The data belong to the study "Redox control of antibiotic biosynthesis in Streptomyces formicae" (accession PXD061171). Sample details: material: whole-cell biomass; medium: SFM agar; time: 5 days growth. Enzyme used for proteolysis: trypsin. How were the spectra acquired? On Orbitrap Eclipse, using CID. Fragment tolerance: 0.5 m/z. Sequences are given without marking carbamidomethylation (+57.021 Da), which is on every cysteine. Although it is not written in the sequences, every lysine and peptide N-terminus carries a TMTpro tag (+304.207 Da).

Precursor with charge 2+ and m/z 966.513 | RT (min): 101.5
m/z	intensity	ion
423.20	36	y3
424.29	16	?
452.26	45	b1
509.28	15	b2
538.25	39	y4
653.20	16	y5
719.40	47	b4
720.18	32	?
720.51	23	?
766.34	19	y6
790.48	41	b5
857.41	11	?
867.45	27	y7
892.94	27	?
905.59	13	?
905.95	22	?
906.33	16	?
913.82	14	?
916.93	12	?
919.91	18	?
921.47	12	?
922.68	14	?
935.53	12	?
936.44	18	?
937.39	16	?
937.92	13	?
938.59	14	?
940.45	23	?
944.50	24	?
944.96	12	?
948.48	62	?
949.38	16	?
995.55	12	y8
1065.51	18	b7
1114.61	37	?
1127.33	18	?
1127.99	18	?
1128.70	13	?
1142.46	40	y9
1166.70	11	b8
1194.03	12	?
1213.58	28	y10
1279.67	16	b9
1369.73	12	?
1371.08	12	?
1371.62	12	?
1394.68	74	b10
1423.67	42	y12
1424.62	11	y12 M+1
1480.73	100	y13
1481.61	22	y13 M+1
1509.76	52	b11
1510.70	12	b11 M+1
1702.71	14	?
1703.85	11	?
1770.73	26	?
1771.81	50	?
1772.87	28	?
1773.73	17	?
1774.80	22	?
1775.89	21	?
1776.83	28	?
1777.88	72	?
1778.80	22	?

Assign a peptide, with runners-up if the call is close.
1. FGPLAFQTLDDFTR - 99%